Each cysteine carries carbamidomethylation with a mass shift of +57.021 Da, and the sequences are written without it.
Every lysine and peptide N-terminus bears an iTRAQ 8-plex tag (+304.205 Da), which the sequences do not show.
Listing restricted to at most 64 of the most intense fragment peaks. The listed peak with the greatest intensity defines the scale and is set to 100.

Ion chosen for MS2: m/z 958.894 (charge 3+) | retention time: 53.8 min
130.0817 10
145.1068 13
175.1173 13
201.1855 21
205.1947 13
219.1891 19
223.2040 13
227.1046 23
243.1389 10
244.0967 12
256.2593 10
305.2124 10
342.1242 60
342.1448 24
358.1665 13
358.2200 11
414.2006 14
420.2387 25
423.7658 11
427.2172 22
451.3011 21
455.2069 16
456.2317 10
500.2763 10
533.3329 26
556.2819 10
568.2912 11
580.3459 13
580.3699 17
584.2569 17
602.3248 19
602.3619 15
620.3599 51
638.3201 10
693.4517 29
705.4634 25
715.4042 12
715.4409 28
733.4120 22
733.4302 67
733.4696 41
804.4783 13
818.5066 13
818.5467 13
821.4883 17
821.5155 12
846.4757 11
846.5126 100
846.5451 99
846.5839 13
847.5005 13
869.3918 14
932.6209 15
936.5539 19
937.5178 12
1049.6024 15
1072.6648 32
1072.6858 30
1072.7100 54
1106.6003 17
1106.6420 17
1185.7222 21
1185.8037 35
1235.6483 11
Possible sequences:
#1 DLSLLILLPEDIEGLDQLEK | very high, 99%
PTMs: only the fixed ones
Elemental formula: C116[13C]14H220N28[15N]2O41
Intensity explained: 37%
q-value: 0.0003
Measured neutral mass: 2873.660 Da
Annotated peaks: 305.2124 whole tag | 414.2006 internal GLDQ | 420.2387 b1+ | 533.3329 b2+ | 580.3699 y2+ | 584.2569 internal PEDIE | 620.3599 b3+ | 693.4517 y3+ | 715.4409 b4-H2O+ | 733.4302 b4+ | 804.4783 y4-NH3+ | 821.5155 y4+ | 846.5126 b5+ | 936.5539 y5+ | 1049.6024 y6+ | 1072.6858 b7+ | 1106.6420 y7+ | 1185.8037 b8+

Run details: The biological material was derived from Felis catus. Sample details: time: 7 days post-infection. Proteolysis was carried out with trypsin. Instrument | TripleTOF 5600.